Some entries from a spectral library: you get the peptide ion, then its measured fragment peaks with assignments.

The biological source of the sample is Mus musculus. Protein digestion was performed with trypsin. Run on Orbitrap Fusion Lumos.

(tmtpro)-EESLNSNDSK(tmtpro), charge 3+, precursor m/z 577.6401
110.071[0.12]
136.075[0.16]
157.060[0.06]
175.119[0.10]
199.107[0.09]
202.082[0.11] [int(NS)]
226.118[0.09]
227.102[0.09]
230.170[0.35]
232.176[0.07]
305.214[0.36] [cleaved tag]
323.224[0.08]
388.287[0.17]
406.262[0.06] [a1]
420.241[0.12]
434.256[0.30] [b1]
451.319[1.00] [y1]
464.247[0.08]
532.340[0.05]
533.304[0.06]
535.304[0.07] [a2]
538.351[0.45] [y2]
548.374[0.12]
563.299[0.44] [b2]
564.403[0.15]
580.361[0.09]
622.336[0.15] [a3]
632.320[0.44] [b3-18]
635.367[0.06] [y3-18]
650.330[0.91] [b3]
653.378[0.24] [y3]
675.433[0.06]
735.419[0.17] [a4]
735.467[0.06]
743.425[0.13]
745.403[0.09] [b4-18]
763.414[0.33] [b4]
877.456[0.13] [b5]
996.583[0.08]
998.581[0.22]
Match confidence: high

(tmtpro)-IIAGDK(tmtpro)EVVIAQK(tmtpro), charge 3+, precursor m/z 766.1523
175.118[0.28]
181.588[0.21]
230.170[0.79]
232.176[0.15]
303.177[0.14]
305.214[0.75] [cleaved tag]
323.224[0.19]
388.287[0.23]
390.303[0.23] [a1]
404.282[0.39]
416.261[0.15]
418.298[0.55] [b1]
434.256[0.41]
451.319[1.00] [y1]
468.277[0.29]
503.350[0.50]
505.293[0.22]
531.381[0.29] [b2]
562.351[0.16] [y2-17]
564.403[0.20]
579.378[0.23] [y2]
596.336[0.82]
634.392[0.15]
639.377[0.18]
650.415[0.39] [y3]
667.372[0.72]
668.410[0.28] [b7^2]
749.417[0.39]
763.498[0.36] [y4]
774.466[0.17] [b5]
805.440[0.23]
806.439[0.98]
833.390[0.18]
877.512[0.19]
905.508[0.45]
962.434[0.19]
1375.785[0.55]
1392.602[0.14]
1533.946[0.27] [b9]
2140.323[0.24]
Match confidence: high

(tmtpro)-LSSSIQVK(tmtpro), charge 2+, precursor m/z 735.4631
110.071[0.16]
120.080[0.17]
136.075[0.23]
175.119[0.16]
181.580[0.09]
230.170[0.60]
232.176[0.16]
248.194[0.07]
305.214[0.60] [cleaved tag]
323.225[0.13]
345.155[0.09]
376.251[0.15]
388.288[0.17]
390.303[0.26] [a1]
418.298[0.45] [b1]
447.289[0.13]
451.319[1.00] [y1]
505.330[0.22] [b2]
527.292[0.07]
550.387[0.27] [y2]
556.810[0.09]
560.372[0.08]
566.347[0.20]
580.360[0.09]
592.362[0.11] [b3]
661.382[0.13] [b4-18]
661.421[0.11] [y3-17]
678.446[0.23] [y3]
679.394[0.32] [b4]
764.484[0.07] [a5]
792.477[0.18] [b5]
920.535[0.32] [b6]
964.538[0.09]
1019.602[0.15] [b7]
1024.575[0.12]
1034.560[0.11]
1052.621[0.10] [y7]
1121.592[0.13]
1165.710[0.08]
1313.787[1.00]
Match confidence: high

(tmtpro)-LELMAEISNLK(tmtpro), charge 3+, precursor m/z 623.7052
120.081[0.05]
155.081[0.10]
172.108[0.03]
201.087[0.11] [int(AE)]
202.082[0.05] [int(SN)]
230.170[0.11]
287.117[0.06]
293.124[0.35]
305.214[0.13] [cleaved tag]
315.112[0.06]
384.134[0.12]
388.288[0.06]
390.303[0.12] [a1]
418.298[0.36] [b1]
451.320[0.77] [y1]
508.341[0.03]
517.367[0.31]
547.341[0.34] [b2]
564.404[0.24] [y2]
565.363[0.06]
606.378[0.04]
632.430[0.05] [a3]
636.440[0.09]
659.423[0.04]
660.424[1.00] [b3]
664.435[0.74]
678.446[0.18] [y3]
719.462[0.09]
735.509[0.10]
748.452[0.14] [y4-17]
763.503[0.44]
765.478[0.29] [y4]
791.465[0.71] [b4]
832.546[0.04]
862.502[0.50] [b5]
878.562[0.03] [y5]
963.549[0.07] [a6]
991.544[0.66] [b6]
1090.531[0.04]
1245.658[0.03]
Match confidence: high